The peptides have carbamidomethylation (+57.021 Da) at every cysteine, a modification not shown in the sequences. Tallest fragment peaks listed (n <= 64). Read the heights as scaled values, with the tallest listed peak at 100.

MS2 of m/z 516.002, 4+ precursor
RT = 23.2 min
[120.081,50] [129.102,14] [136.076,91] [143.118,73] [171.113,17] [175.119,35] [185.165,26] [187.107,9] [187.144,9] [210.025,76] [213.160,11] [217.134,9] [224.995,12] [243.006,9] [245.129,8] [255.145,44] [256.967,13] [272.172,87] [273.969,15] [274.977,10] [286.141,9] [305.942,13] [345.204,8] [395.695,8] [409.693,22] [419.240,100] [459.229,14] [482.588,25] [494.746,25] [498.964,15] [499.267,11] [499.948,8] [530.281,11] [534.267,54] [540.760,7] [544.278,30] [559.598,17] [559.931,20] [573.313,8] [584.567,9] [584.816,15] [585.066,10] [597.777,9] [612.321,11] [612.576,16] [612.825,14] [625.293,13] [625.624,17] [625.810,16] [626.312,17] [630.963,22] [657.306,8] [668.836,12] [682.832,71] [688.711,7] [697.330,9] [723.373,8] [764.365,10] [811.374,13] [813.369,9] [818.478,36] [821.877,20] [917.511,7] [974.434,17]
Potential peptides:
1. GLDVHDITHVYNYDFPR (firm, 99%)
Calculated mass: 2059.9752 Da | Explained intensity: 61% | Cleavages seen: 11 of 16 | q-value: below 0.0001 | Protein: RNA helicase (Ddx43, D3Z6P9) | Protein positions: 548-564 | Observed mass: 2059.979 Da
Assignments:
[120.081,50](immonium F) [129.102,14](none) [136.076,91](immonium Y) [143.118,73](a2) [171.113,17](b2) [175.119,35](y1) [185.165,26](none) [187.107,9](none) [187.144,9](none) [210.025,76](none) [213.160,11](none) [217.134,9](int. FP-CO) [224.995,12](none) [243.006,9](none) [245.129,8](int. FP) [255.145,44](y2-NH3) [256.967,13](none) [272.172,87](y2) [273.969,15](none) [274.977,10](none) [286.141,9](b3) [305.942,13](none) [345.204,8](none) [395.695,8](none) [409.693,22](none) [419.240,100](y3) [459.229,14](none) [482.588,25](none) [494.746,25](b9²⁺) [498.964,15](none) [499.267,11](none) [499.948,8](none) [530.281,11](none) [534.267,54](y4) [540.760,7](none) [544.278,30](b10²⁺) [559.598,17](y13³⁺) [559.931,20](y13³⁺ iso1) [573.313,8](none) [584.567,9](none) [584.816,15](none) [585.066,10](none) [597.777,9](none) [612.321,11](none) [612.576,16](none) [612.825,14](none) [625.293,13](none) [625.624,17](none) [625.810,16](b11²⁺) [626.312,17](b11²⁺ iso1) [630.963,22](y15³⁺) [657.306,8](none) [668.836,12](none) [682.832,71](b12²⁺) [688.711,7](none) [697.330,9](y5) [723.373,8](none) [764.365,10](b13²⁺) [811.374,13](y6) [813.369,9](b14-NH3²⁺) [818.478,36](none) [821.877,20](b14²⁺) [917.511,7](none) [974.434,17](y7)

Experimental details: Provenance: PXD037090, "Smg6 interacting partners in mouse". Species: Mus musculus. The sample: material: chromatoid body from testis; genotype: control (Smg6 floxed, Ngn3-Cre negative); extract: DDX4 immunoprecipitation (chromatoid body isolation). Proteolysis was carried out with trypsin. Measured on LTQ Orbitrap Elite (HCD).